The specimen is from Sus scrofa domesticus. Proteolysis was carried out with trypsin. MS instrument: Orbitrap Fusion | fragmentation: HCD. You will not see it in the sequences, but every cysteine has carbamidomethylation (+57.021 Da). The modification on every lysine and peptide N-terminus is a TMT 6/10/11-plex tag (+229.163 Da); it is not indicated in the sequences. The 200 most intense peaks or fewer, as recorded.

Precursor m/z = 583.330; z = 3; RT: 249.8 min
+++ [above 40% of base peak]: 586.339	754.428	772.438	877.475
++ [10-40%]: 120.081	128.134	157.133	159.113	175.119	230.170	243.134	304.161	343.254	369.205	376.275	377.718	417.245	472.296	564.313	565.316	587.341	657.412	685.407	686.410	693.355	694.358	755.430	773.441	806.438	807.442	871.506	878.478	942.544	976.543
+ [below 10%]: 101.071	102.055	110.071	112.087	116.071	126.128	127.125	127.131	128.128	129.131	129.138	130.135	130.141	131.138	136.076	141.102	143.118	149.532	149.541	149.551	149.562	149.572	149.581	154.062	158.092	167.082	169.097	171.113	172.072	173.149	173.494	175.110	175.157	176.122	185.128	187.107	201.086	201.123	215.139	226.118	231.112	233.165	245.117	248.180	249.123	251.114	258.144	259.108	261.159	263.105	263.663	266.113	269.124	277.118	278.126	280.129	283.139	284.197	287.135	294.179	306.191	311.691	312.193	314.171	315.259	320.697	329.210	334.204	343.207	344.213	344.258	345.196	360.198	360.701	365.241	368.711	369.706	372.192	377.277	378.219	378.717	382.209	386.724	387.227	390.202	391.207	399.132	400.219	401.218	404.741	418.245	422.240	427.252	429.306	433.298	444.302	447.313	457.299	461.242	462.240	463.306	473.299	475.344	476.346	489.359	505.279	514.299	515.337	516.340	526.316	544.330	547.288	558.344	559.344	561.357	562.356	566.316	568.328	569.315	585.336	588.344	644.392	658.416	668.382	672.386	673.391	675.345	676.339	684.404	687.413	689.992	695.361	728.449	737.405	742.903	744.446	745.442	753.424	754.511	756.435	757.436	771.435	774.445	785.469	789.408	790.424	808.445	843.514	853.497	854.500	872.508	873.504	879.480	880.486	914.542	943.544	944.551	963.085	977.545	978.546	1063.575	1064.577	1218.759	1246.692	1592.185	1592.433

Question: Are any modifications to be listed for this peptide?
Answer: None.

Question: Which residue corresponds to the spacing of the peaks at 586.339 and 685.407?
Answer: A difference of 99.068 is observed; it matches valine (V), residue mass 99.068.

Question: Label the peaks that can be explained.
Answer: 175.119 is y1, 304.161 is y2, 417.245 is y3, 564.313 is y4, 693.355 is y5, 806.438 is y6, 877.475 is y7, 976.543 is y8, 1063.575 is y9, 343.254 is b1, 472.296 is b2, 586.339 is b3, 685.407 is b4, 772.438 is b5, 871.506 is b6, 942.544 is b7, 158.092 is y1-NH3, 287.135 is y2-NH3, 400.219 is y3-NH3, 547.288 is y4-NH3, 675.345 is y5-H2O, 789.408 is y6-NH3, 568.328 is b3-H2O, 569.315 is b3-NH3, 668.382 is b4-NH3, 754.428 is b5-H2O, 853.497 is b6-H2O, 315.259 is a1, 444.302 is a2, 558.344 is a3, 657.412 is a4, 744.446 is a5, 843.514 is a6, 143.118 is internal-VA-CO, 157.133 is internal-AL-CO, 159.113 is internal-VS-CO, 169.097 is internal-VS-H2O, 171.113 is internal-VA, 185.128 is internal-AL, 187.107 is internal-VS, 215.139 is internal-LE-CO, 233.165 is internal-FL-CO, 243.134 is internal-LE, 249.123 is internal-EF-CO, 258.144 is internal-SVA, 259.108 is internal-EF-H2O, 261.159 is internal-FL, 277.118 is internal-EF, 284.197 is internal-VAL, 314.171 is internal-ALE, 372.192 is internal-LEF-H2O, 390.202 is internal-LEF, 461.242 is internal-ALEF, 102.055 is Imm-E, 112.087 is Imm-R-NH3, 120.081 is Imm-F, 230.170 is intact tag, 126.128 is reporter ion, 127.125 is reporter ion, 127.131 is reporter ion, 128.128 is reporter ion, 128.134 is reporter ion, 129.131 is reporter ion, 129.138 is reporter ion, 130.135 is reporter ion, 130.141 is reporter ion, 131.138 is reporter ion, 176.122 is y1 iso1, 344.258 is b1 iso1, 391.207 is internal-LEF iso1, 401.218 is y3-NH3 iso1, 418.245 is y3 iso1, 473.299 is b2 iso1, 559.344 is a3 iso1, 565.316 is y4 iso1, 566.316 is y4 iso2, 587.341 is b3 iso1, 588.344 is b3 iso2, 658.416 is a4 iso1, 686.410 is b4 iso1, 687.413 is b4 iso2, 694.358 is y5 iso1, 695.361 is y5 iso2, 755.430 is b5-H2O iso1, 756.435 is b5-H2O iso2, 757.436 is b5-H2O iso3, 773.441 is b5 iso1, 774.445 is b5 iso2, 807.442 is y6 iso1, 808.445 is y6 iso2, 854.500 is b6-H2O iso1, 872.508 is b6 iso1, 873.504 is b6 iso2, 878.478 is y7 iso1, 879.480 is y7 iso2, 880.486 is y7 iso3, 943.544 is b7 iso1, 944.551 is b7 iso2, 977.545 is y8 iso1, 978.546 is y8 iso2, 1064.577 is y9 iso1

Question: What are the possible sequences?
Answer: LENVSVALEFLER [99%]

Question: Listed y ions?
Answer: y1, y2, y3, y4, y5, y6, y7, y8 and y9.

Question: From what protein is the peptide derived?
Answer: Filamin C (FLNC, A0A8D0QL10), residues 98 to 110; the same sequence is also encoded elsewhere (other genes: 10).

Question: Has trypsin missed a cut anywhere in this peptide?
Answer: No site was missed.